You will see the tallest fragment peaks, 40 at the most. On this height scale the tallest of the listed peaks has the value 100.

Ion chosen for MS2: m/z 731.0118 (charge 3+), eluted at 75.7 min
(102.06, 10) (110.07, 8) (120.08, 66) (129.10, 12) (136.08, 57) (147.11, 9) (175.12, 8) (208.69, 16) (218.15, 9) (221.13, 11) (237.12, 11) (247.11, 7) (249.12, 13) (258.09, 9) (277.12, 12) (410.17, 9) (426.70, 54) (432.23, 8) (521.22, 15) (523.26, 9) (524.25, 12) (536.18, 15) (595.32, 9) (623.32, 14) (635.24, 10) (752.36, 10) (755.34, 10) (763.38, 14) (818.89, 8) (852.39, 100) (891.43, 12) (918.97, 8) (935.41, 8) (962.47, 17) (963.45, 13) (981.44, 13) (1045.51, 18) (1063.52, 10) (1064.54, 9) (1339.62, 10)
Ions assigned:
Imm-E 102.06
Imm-H 110.07
Imm-F 120.08
y1-H2O 129.10
Imm-Y 136.08
y1 147.11
y2 218.15
internal-TF-CO 221.13
a2 237.12
b2-H2O 247.11
internal-TF 249.12
internal-PC(cam) 258.09
internal-FE 277.12
b3-H2O 410.17
y7++ 426.70
b10-H2O++ 523.26
internal-PC(cam)YD 536.18
y6 755.34
y7 852.39
b8 891.43
b9 962.47
y8 981.44
b10-H2O 1045.51
b10 1063.52
b12 1339.62
Top hit: YTYVHGGIATFEPC(cam)YDVAK
Assignment confidence: 0.99
Modifications: carbamidomethylation on C14
Precursor mass error: +2.0 ppm
Intensity explained: 76%
Further peaks fit a co-eluting peptide: KPESEYGSGYGGQTEVEYGR (3+), giving y1 175.12, y4 524.25, y5 623.32, y6 752.36, b9 935.41

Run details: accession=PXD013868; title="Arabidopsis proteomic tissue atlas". organism=Arabidopsis thaliana. Experimental condition: strain: Columbia-0; genotype: wild type. The peptides result from digestion with trypsin. Measured on Q Exactive HF (HCD).